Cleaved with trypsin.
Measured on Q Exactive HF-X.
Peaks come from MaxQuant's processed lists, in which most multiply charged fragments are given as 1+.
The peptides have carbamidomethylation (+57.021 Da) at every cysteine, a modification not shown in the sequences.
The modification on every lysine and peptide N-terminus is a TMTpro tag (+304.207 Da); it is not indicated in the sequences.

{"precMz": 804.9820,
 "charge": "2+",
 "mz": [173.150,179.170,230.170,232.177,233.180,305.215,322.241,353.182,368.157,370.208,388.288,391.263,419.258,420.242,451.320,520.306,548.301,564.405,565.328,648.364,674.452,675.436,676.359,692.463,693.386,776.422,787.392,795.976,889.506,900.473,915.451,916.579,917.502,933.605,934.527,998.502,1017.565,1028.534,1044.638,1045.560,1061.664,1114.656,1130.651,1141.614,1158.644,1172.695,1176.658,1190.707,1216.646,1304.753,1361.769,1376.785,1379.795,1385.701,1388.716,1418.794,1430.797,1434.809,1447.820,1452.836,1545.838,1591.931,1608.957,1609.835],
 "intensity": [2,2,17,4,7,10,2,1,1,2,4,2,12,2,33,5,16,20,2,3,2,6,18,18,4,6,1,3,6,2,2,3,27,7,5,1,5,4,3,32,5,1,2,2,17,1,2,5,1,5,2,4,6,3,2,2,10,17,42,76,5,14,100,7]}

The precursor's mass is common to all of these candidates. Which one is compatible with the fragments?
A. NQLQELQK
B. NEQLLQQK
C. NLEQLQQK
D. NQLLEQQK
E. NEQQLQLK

Candidate E: NEQQLQLK. b and y ions matched: 6 for A, 8 for B, 4 for C, 4 for D and 12 for E.

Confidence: 0.99
Fragment matches:
intact tag 305.215
int. QQL 370.208
a1 391.263
b1 419.258
y1 451.320
a2 520.306
b2 548.301
y2 564.405
a3 648.364
y3-H2O 674.452
y3-NH3 675.436
b3 676.359
y3 692.463
b4-NH3 787.392
precursor-H2O 2+ 795.976
a5 889.506
b5-NH3 900.473
y5-NH3 916.579
b5 917.502
y5 933.605
a6 1017.565
b6-NH3 1028.534
y6-NH3 1044.638
b6 1045.560
y6 1061.664
a7 1130.651
b7-NH3 1141.614
b7 1158.644
y7-H2O 1172.695
y7 1190.707
precursor 1608.957